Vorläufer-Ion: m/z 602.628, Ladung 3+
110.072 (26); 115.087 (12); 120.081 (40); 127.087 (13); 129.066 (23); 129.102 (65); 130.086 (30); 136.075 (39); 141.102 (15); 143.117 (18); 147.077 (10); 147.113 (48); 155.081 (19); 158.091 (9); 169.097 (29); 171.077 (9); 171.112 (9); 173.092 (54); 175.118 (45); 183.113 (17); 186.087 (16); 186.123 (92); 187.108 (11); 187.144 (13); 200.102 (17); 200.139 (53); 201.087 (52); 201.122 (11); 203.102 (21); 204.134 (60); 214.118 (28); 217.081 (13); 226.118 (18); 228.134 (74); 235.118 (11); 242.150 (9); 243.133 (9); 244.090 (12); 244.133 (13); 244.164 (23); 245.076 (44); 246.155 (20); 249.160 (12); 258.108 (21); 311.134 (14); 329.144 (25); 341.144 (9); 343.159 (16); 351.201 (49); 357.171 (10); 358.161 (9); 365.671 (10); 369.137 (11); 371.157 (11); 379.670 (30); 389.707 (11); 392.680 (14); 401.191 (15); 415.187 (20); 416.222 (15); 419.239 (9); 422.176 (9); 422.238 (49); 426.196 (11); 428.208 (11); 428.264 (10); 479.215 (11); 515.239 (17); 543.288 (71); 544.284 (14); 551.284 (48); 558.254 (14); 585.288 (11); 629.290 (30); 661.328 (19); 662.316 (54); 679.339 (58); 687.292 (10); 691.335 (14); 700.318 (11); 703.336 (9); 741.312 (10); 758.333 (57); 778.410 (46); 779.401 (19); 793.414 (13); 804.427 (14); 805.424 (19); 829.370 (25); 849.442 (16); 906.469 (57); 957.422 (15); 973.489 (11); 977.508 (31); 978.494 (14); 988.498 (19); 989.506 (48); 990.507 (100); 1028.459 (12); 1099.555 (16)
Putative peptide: AEDKANEAAGAVQEAFGK
Estimated confidence: firm, 99%
PTMs: none | Theoretical neutral mass: 1804.8592 Da | Share of listed intensity explained: 60% | Observed mass: 1804.862 Da
Assigned peaks:
147.11  y(1)
204.13  y(2)
351.20  y(3)
422.24  y(4)
551.28  y(5)
679.34  y(6)
778.41  y(7)
389.71  y(7)^2
849.44  y(8)
906.47  y(9)
977.51  y(10)
201.09  b(2)
515.24  b(5)
629.29  b(6)
758.33  b(7)
379.67  b(7)^2
829.37  b(8)
415.19  b(8)^2
957.42  b(10)
479.22  b(10)^2
1028.46  b(11)
129.10  y(1)-H2O
130.09  y(1)-NH3
186.12  y(2)-H2O
187.11  y(2)-NH3
661.33  y(6)-H2O
662.32  y(6)-NH3
416.22  y(8)-H2O^2
426.20  b(4)-H2O
741.31  b(7)-NH3
371.16  b(7)-NH3^2
173.09  a(2)
129.07  int AG
143.12  int AV-CO
158.09  int AN-CO
171.11  int AV
186.09  int AN
200.10  int AAG
200.14  int KA
217.08  int ED-CO
228.13  int VQ
244.09  int NE
245.08  int ED
258.11  int QE
311.13  int QEA-H2O
329.14  int QEA
120.08  imm F

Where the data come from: The digesting enzyme was trypsin. Instrument: Q Exactive; fragmentation: HCD.